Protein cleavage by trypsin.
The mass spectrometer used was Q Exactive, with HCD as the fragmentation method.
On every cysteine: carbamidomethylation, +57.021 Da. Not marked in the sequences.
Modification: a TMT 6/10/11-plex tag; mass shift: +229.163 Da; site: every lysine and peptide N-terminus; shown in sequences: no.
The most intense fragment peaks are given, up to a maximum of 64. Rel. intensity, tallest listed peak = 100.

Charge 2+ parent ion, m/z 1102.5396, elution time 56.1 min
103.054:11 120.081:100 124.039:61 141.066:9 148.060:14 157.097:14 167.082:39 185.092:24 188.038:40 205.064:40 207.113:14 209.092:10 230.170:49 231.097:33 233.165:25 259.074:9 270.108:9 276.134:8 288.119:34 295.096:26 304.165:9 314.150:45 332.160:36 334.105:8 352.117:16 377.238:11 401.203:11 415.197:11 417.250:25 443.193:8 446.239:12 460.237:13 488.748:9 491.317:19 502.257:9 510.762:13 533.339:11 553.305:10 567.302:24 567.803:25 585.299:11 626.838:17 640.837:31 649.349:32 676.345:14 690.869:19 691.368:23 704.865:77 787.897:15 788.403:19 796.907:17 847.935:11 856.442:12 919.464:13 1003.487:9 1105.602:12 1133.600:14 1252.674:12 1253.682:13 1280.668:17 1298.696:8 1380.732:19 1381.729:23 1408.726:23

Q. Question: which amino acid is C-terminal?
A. E (glutamate).

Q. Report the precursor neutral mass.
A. 2203.065 Da, calculated as (m/z − 1.00728) × 2.

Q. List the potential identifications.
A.
- FRCPETLFQPSFIGM(+15.99)E | 0.99

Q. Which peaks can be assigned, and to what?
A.
- y1, 148.06
- y2, 295.10
- y3, 352.12
- b1, 377.24
- b2, 533.34
- b5, 919.46
- b7, 1133.60
- b8, 1280.67
- b8++, 640.84
- b9, 1408.73
- b9++, 704.87
- b11++, 796.91
- y2-CH4SO, 231.10
- y3-CH4SO, 288.12
- y3-H2O, 334.11
- y4-CH4SO, 401.20
- b3-NH3, 676.35
- b6-NH3, 1003.49
- b11-H2O++, 787.90
- a7, 1105.60
- a8, 1252.67
- a9, 1380.73
- PSF-H2O internal, 314.15
- PSF internal, 332.16
- Imm-F, 120.08
- cleaved tag, 230.17
- b11-H2O++ isotope, 788.40
- a8 isotope, 1253.68
- a9 isotope, 1381.73